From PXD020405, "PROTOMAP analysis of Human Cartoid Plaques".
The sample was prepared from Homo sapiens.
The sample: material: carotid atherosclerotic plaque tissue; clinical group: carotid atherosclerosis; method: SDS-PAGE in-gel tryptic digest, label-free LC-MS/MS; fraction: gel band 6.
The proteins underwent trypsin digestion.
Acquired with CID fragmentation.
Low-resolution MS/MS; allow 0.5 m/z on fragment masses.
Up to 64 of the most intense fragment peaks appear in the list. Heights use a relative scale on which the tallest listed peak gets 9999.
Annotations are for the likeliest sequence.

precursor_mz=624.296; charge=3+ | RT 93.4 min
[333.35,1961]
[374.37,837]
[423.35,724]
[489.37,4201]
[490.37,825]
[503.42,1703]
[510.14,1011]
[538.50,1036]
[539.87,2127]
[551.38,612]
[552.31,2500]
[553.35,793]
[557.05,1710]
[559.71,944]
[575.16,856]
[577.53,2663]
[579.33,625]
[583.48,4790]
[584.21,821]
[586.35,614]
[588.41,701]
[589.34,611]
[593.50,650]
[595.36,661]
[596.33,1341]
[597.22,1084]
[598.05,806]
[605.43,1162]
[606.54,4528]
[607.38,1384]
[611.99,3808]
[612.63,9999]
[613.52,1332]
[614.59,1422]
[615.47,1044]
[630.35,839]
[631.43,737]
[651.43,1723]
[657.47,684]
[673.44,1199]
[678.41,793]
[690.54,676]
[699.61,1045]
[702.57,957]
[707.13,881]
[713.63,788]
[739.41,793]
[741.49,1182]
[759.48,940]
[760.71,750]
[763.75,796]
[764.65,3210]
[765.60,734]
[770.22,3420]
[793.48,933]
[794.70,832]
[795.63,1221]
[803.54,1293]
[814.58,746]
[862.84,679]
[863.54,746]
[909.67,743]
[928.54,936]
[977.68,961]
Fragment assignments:
- y2 +WK, 333.35
- y4 +GI, 503.42
- y6 +AQ, 702.57
- y7 +T, 803.54
- y8 +C[+71.0371], 977.68
- y8++, 489.37
- y9++ +T, 539.87
- y12++ +GVY, 699.61
- y13++ +Q, 763.75
- b6, 630.35
- b7 +Y, 793.48
- b13++, 713.63
- b14++ +I, 770.22
- b11-H2O++, 611.99
Assignment: ESEQGVYTC[+71.0371]TAQGIWK (prob. 0.90)
Modified residues: propionamide on C9; Elemental formula: C81H123N21O28S; Theoretical neutral mass: 1869.8567 Da; Bond coverage: 10 of 15; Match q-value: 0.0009; Source protein: Complement C1r subcomponent (C1R, P00736); Residues: 421-436; Organism: Homo sapiens